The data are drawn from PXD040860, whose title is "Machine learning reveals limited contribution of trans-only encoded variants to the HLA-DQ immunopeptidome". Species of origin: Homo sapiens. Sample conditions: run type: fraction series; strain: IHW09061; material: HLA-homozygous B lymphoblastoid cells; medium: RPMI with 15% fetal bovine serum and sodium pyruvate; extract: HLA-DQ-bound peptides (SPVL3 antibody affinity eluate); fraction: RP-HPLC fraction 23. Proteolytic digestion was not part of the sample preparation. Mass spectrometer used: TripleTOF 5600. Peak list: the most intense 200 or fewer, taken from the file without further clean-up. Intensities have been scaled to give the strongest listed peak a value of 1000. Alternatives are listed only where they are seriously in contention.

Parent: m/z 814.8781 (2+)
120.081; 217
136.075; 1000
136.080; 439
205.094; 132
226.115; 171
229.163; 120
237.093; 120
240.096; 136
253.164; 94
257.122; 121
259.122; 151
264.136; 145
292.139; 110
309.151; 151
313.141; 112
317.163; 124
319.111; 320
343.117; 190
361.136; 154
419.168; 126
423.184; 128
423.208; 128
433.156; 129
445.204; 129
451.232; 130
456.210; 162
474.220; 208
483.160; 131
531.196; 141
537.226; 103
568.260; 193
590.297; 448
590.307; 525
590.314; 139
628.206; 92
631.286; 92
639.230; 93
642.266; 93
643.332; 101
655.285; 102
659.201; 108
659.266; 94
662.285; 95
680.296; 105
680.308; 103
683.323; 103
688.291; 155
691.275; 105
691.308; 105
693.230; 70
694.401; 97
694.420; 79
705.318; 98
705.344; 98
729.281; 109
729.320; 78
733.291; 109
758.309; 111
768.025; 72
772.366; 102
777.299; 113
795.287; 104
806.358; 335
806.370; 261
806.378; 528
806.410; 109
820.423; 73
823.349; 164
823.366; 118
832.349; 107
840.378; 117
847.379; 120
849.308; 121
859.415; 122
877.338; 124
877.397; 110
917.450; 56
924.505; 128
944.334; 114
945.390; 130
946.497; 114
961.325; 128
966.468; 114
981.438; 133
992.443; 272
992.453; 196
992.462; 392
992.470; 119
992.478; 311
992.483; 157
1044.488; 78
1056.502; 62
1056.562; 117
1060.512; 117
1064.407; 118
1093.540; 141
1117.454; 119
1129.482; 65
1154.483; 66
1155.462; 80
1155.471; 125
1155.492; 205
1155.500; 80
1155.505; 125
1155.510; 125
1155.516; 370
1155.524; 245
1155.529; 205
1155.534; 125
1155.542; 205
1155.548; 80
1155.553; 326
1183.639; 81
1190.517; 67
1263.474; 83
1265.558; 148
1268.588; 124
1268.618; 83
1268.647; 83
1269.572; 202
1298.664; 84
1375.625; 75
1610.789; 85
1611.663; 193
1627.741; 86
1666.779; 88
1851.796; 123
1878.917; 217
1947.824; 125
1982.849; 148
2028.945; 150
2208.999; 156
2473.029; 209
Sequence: SGDTLYWTDWQTR
Conf.: probable
PTMs: none; Calculated monoisotopic mass: 1627.7267 Da; Mass error: +9.2 ppm; Bond coverage: 5 of 12; From protein: Low-density lipoprotein receptor-related protein 5 (LRP5, O75197); Location: 246-258; Organism: Homo sapiens
Identified fragments: 136.08 imm(Y); 806.38 y6; 590.31 y4; 992.46 y7; 806.36 prec-NH3 2+; 1155.52 y8; 474.22 b5; 456.21 b5-H2O; 361.14 b4; 823.37 b7; 1268.62 y9